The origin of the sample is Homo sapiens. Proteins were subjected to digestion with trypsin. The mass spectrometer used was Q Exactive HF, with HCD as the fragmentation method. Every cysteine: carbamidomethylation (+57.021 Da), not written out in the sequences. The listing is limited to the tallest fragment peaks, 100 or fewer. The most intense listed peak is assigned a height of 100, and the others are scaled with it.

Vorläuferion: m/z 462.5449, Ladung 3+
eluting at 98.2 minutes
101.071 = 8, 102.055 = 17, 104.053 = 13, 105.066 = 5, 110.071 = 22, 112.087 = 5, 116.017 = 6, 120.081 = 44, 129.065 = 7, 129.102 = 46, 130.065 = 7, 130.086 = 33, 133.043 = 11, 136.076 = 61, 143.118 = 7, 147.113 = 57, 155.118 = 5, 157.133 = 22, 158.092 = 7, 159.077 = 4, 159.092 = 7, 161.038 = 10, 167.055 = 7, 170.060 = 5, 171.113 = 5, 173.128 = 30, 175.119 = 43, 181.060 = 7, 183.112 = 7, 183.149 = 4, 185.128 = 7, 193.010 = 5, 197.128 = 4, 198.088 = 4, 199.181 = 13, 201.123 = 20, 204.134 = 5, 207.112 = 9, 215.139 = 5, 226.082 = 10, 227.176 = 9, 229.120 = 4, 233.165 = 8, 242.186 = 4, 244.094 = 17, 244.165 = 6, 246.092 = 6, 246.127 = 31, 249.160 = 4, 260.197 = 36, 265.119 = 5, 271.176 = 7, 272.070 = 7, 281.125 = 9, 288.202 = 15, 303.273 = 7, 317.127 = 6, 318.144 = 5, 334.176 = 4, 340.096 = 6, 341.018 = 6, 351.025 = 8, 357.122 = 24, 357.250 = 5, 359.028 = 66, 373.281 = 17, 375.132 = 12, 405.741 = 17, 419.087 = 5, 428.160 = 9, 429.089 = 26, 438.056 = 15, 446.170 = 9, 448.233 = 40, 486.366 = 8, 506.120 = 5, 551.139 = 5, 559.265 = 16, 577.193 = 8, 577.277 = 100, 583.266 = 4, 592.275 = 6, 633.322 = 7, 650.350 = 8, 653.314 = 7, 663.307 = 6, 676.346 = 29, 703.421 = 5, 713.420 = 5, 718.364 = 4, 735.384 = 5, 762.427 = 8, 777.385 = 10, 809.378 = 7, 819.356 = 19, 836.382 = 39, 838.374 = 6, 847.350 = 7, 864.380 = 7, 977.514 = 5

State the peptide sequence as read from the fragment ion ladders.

The neutral mass of the precursor (m/z 462.5449, 3+) is 1384.613 Da.

We read the y series from the C-terminus, starting from water plus a proton (19.018):
y1 175.119: +156.101 = R
y2 288.202: +113.083 = L/I
y3 448.233: +160.031 = C(+57.02)
y4 577.277: +129.044 = E
y5 676.346: +99.069 = V
y6 777.385: +101.039 = T
From the final y ion to the full peptide (MH+): 608.24 = residues not identified by this step

b series, reading in from the N-terminus, initial value a proton (1.007):
b2 244.094: +243.087 = a gap consistent with D + Q, or E + N, or G + W
b3 375.132: +131.038 = M
b4 446.170: +71.038 = A

The complement of y 777.385 lies 163.07 from b 446.170: Y

Combined: [243.087]MAYTVECLR. These steps give only the mass of each gap. Mass does not tell L from I, so L stands for either.

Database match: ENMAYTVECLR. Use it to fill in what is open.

Gap 243.087 -> EN (243.086)
Total: 1384.612 Da calculated, 1384.613 Da from the precursor.

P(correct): 99%
Fragment annotation:
y1 +R: 175.119
y2 +L: 288.202
y3 +C: 448.233
y4 +E: 577.277
y5 +V: 676.346
y6 +T: 777.385
b2 +EN: 244.094
b3 +M: 375.132
b4 +A: 446.170
y1-NH3: 158.092
y2-NH3: 271.176
y4-H2O: 559.265
b2-H2O: 226.082
b3-H2O: 357.122
b4-H2O: 428.160
a1: 102.055
internal-NMA: 317.127
immonium M: 104.053
immonium R-NH3: 112.087
immonium C(cam): 133.043
immonium Y: 136.076